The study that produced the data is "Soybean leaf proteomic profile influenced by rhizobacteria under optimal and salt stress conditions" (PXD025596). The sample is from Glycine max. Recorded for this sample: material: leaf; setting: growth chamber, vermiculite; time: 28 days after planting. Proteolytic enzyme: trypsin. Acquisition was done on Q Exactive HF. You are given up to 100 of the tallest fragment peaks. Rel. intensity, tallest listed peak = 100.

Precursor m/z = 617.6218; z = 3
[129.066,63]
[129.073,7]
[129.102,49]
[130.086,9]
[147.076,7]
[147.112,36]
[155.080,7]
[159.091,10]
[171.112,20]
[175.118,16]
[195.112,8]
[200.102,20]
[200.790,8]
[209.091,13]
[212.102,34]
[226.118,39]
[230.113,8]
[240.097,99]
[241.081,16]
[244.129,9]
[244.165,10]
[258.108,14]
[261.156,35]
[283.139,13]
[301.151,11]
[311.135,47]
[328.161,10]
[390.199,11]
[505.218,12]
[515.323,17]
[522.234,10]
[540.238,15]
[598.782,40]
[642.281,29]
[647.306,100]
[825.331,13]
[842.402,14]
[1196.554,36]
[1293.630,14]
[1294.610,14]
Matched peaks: {"y1 +K": 147.112, "y2 +N": 261.156, "y3 +E": 390.199, "y4 +D": 505.218, "y5 +H": 642.281, "y7 +SL": 842.402, "y10 +PQE": 1196.554, "y10(2+)": 598.782, "y11(2+) +P": 647.306, "b2 +EQ": 258.108, "y1-H2O": 129.102, "y1-NH3": 130.086, "y2-NH3": 244.129, "b2-H2O": 240.097, "b2-NH3": 241.081, "b3-H2O": 311.135, "b5-H2O": 540.238, "a2": 230.113, "a3": 301.151, "PP internal": 195.112, "QA internal": 200.102, "PQ internal": 226.118, "QAQ internal": 328.161}
Peptide call: EQAQTPPQESLHDENK
Estimated probability: 99%
Other possibilities: none
Molecular formula: C76H119N23O31
Mass error: -0.4 ppm
Intensity explained: 71%
Protein match: Succinate dehydrogenase assembly factor 4, mitochondrial (LOC100797316, I1KIR6)
Protein positions: 51-66
Protein's organism: Glycine max
Residues whose order the peaks leave open: E1-Q2, A3-T5, P7-E9, S10-L11